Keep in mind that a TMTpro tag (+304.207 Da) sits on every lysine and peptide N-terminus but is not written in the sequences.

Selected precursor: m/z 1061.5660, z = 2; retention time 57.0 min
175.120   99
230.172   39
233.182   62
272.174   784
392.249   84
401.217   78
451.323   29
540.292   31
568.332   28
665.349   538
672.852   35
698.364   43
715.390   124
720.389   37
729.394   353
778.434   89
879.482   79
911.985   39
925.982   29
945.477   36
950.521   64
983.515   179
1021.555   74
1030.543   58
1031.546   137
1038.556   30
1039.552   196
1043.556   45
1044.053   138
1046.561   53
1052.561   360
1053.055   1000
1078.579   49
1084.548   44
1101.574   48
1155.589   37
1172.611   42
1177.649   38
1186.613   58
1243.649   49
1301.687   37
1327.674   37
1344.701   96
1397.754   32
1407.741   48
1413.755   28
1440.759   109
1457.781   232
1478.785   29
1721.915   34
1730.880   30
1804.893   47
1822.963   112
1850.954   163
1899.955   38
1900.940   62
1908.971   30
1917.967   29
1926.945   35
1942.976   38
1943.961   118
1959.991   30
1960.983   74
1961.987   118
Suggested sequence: STGDITAAGVTEASREPR
Match confidence: 99%
Could also be: none close
PTMs: only the fixed ones | Molecular formula: C81[13C]7H149N25[15N]2O33 | Intensity explained: 74% | Cleavages seen: 13 of 17 | Organism: Mus musculus | Measured neutral mass: 2121.117 Da | Residues the ladder does not order: T2-D4, T11-E12, S14-R15
Peak labels: y1 +R = 175.12, y2 +P = 272.17, y3 +E = 401.22, y6 +ASR = 715.39, y8 +TE = 945.48, y10 +GV = 1101.57, y11 +A = 1172.61, y12 +A = 1243.65, y13 +T = 1344.70, y13^2 = 672.85, y14 +I = 1457.78, y14^2 = 729.39, y17 +TGD = 1730.88, b1 +S = 392.25, b4 +TGD = 665.35, b5 +I = 778.43, b6 +T = 879.48, b7 +A = 950.52, b8 +A = 1021.56, b9 +G = 1078.58, b10 +V = 1177.65, b12 +TE = 1407.74, b13 +A = 1478.79, b15 +SR = 1721.92, b16 +E = 1850.95, b16^2 = 925.98, y4-NH3 = 540.29, y6-NH3 = 698.36, y10-NH3 = 1084.55, y11-NH3 = 1155.59, y13-NH3 = 1327.67, y14-NH3 = 1440.76, y14-H2O^2 = 720.39, a16 = 1822.96, precursor-H2O^2 = 1052.56, precursor-NH3^2 = 1053.06

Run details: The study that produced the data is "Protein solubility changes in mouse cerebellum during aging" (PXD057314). Sample origin: Mus musculus. Sample details: run type: fraction series; material: cerebellum; fraction: 42. Peptides were generated by digestion with trypsin. Fragmentation by HCD; spectra measured on Orbitrap Exploris 480.